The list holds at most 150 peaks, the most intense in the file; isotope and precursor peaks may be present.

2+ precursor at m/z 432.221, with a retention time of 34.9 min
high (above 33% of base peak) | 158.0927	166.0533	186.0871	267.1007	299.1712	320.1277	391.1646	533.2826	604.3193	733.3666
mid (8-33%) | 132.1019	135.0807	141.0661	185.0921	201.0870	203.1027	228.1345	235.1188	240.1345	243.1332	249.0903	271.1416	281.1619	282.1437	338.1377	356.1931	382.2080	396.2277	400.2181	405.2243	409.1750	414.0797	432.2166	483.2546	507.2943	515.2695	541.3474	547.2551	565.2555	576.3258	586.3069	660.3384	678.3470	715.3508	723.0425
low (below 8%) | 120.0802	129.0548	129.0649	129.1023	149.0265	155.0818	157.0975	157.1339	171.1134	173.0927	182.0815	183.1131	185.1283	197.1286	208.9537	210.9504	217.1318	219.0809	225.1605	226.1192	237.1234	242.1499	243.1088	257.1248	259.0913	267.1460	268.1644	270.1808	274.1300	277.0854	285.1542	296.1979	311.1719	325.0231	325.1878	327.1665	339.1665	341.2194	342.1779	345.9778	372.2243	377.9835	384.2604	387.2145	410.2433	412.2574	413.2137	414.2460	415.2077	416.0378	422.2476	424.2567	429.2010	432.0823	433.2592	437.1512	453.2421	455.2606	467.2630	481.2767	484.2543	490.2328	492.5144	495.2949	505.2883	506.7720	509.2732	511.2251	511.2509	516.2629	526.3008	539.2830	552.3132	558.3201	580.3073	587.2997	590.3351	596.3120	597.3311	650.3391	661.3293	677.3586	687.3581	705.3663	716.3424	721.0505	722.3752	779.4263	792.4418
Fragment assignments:
y1 166.0533
y2 267.1007
y3 338.1377
y4 409.1750
y7 678.3470
b2 186.0871
b3 299.1712
b4 356.1931
b5 455.2606
b6 526.3008
b7 597.3311
y2-CH4SO 203.1027
y2-H2O 249.0903
y3-H2O 320.1277
y4-H2O 391.1646
y5-H2O 490.2328
y6-H2O 547.2551
y7-H2O 660.3384
b3-H2O 281.1619
b3-NH3 282.1437
b4-NH3 339.1665
b6-NH3 509.2732
b7-NH3 580.3073
a2 158.0927
prec-CH4SO 2+ 400.2181
prec 2+ 432.2166
int. GV-CO 129.1023
int. AT-H2O 155.0818
int. GV 157.0975
int. AI-CO 157.1339
int. IG 171.1134
int. AT 173.0927
int. AI 185.1283
int. GVA 228.1345
int. AIG 242.1499
int. IGV 270.1808
int. AIGV 341.2194
Top hit: NAIGVAATM[Oxidation]
Est. probability: 99%
Modified residues: oxidation on M9; Intensity explained: 50%; Bonds covered: 7 of 8; Source protein: Disintegrin and metalloproteinase domain-containing protein 19 (ADAM19, Q9H013); Location: 335-343

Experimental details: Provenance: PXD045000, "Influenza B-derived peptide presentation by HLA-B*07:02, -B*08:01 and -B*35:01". This sample is of Homo sapiens origin. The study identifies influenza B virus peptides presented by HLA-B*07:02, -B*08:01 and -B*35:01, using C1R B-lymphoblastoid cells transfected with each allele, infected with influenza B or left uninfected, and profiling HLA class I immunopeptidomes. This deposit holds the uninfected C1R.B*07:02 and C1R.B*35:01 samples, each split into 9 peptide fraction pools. The sample: strain: C1R.B*35:01; material: B-lymphoblastoid cells; genotype: transfected with HLA-B*35:01; treatment: uninfected; extract: HLA class I peptides immunopurified with W6/32 antibody; fraction: pool 5. These are peptides measured without any protease digest. Run on Q Exactive.